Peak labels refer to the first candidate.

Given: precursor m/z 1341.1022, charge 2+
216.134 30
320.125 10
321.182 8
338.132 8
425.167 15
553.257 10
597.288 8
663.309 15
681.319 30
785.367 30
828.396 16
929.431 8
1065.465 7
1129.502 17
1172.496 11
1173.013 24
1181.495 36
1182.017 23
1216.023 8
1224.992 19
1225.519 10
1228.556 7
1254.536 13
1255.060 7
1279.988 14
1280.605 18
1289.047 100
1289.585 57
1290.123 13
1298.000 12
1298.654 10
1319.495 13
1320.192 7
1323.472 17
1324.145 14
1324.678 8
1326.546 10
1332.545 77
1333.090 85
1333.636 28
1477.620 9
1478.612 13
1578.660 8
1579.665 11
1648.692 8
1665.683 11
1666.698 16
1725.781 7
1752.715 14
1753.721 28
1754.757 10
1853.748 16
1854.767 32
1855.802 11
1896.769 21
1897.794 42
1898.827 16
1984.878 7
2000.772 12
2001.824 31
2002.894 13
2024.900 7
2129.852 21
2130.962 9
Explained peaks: 321.182 -> y3 +SKS | 597.288 -> y5 +FE | 785.367 -> y7 +ST | 338.132 -> b3 +SSY | 425.167 -> b4 +S | 553.257 -> b5 +K | 681.319 -> b6 +Q | 828.396 -> b7 +F | 929.431 -> b8 +T | 216.134 -> y2-H2O | 1648.692 -> y15-NH3 | 1289.047 -> y23-NH3²⁺ | 320.125 -> b3-H2O | 663.309 -> b6-H2O | 1172.496 -> b21-NH3²⁺ | 1216.023 -> b22-NH3²⁺
Candidates, best first:
  SSYSKQFTSSTSYNRGDSTFESKS | 90%
Molecular formula: C113H169N31O45
Calculated monoisotopic mass: 2680.1889 Da
Cleavages seen: 9 of 23
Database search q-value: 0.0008
Taxon: Homo sapiens
Order not shown by the fragments: S1-Y3, S9-D17, S18-T19, F20-E21, S22-S24

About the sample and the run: The sample analysed here came from Homo sapiens. Sample conditions: material: blood serum; clinical group: healthy; extract: endogenous peptides (below 10 kDa ultrafiltrate, C18 desalted). The experiment did not involve protease digestion of the sample. The mass spectrometer used for acquisition was Q Exactive HF.